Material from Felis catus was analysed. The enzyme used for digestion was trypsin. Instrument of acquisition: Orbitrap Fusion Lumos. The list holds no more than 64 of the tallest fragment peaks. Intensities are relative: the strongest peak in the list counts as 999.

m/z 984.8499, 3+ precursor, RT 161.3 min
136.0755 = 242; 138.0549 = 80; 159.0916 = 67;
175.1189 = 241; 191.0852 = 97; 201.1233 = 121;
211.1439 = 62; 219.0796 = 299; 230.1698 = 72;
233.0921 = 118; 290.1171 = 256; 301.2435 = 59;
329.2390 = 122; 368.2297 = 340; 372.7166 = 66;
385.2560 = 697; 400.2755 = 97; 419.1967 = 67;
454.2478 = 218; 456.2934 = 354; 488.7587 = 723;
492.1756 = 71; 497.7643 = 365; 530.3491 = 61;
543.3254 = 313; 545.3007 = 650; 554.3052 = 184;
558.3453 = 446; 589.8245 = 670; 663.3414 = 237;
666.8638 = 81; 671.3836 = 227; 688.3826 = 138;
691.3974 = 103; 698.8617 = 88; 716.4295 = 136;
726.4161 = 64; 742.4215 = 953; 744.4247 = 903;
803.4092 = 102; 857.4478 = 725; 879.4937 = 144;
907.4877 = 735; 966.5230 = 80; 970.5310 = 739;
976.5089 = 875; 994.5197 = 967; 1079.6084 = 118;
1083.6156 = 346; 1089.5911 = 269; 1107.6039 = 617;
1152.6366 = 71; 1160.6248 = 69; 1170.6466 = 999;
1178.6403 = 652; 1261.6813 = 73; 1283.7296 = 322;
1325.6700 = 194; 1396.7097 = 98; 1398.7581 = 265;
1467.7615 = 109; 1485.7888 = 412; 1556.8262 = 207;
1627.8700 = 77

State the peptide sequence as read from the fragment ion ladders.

The precursor at m/z 984.8499 with charge 3+ has a neutral mass of 2951.528 Da.

y ions read from the C-terminal end; the starting point is water plus a proton (19.018):
y1 175.1189: +156.1011 = R
y3 385.2560: +210.1371 = a gap (could be L/I + P, in either order)
y4 456.2934: +71.0374 = A
y5 543.3254: +87.0320 = S
y6 671.3836: +128.0582 = Q
y7 742.4215: +71.0379 = A
y8 857.4478: +115.0263 = D
y9 970.5310: +113.0832 = L/I
y10 1083.6156: +113.0846 = L/I
y11 1170.6466: +87.0310 = S
y12 1283.7296: +113.0830 = L/I
y13 1398.7581: +115.0285 = D
y14 1485.7888: +87.0307 = S
y15 1556.8262: +71.0374 = A
y16 1627.8700: +71.0438 = A
Gap from the last y ion to MH+: 1324.67 = an open gap

b ladder from the N-terminus, baseline proton = 1.007:
b1 329.2390: +328.2317 = V with the terminal +229.16
b2 400.2755: +71.0365 = A
b4 558.3453: +158.0698 = a gap (could be A + S, or G + T, in either order)
b5 744.4247: +186.0794 = W
b6 907.4877: +163.0630 = Y
b7 994.5197: +87.0320 = S
b8 1107.6039: +113.0842 = L/I
b9 1178.6403: +71.0364 = A
b10 1325.6700: +147.0297 = M(+15.99)
b11 1396.7097: +71.0397 = A
b12 1467.7615: +71.0518 = A

Reading, N- to C-terminus: (+229.16)-VA(158.0698 Da)WYSLAM(+15.99)AASDLSLLDAQSA(210.1371 Da)R (unresolved stretches are given as masses). L = Leu or Ile.

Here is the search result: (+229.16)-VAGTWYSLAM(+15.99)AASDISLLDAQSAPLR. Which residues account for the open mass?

- GT: calculated 158.069, observed 158.0698
- PL: calculated 210.137, observed 210.1371
Peptide mass: 2951.527 Da (calculated).

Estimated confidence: almost certain
Peak labels:
175.1189 → y1
385.2560 → y3
456.2934 → y4
543.3254 → y5
671.3836 → y6
742.4215 → y7
857.4478 → y8
970.5310 → y9
1083.6156 → y10
1170.6466 → y11
1283.7296 → y12
1398.7581 → y13
1485.7888 → y14
1556.8262 → y15
1627.8700 → y16
329.2390 → b1
400.2755 → b2
558.3453 → b4
744.4247 → b5
907.4877 → b6
994.5197 → b7
1107.6039 → b8
1178.6403 → b9
1325.6700 → b10
1396.7097 → b11
1467.7615 → b12
368.2297 → y3-17
1152.6366 → y11-18
726.4161 → b5-18
976.5089 → b7-18
1089.5911 → b8-18
1160.6248 → b9-18
1261.6813 → b10-64
301.2435 → a1
530.3491 → a4
716.4295 → a5
879.4937 → a6
966.5230 → a7
1079.6084 → a8
191.0852 → internal AM(+15.99)-28
201.1233 → internal SL
211.1439 → internal PL
219.0796 → internal AM(+15.99)
290.1171 → internal AM(+15.99)A
419.1967 → internal SLAM(+15.99)
136.0755 → immonium Y
159.0916 → immonium W
230.1698 → tag ion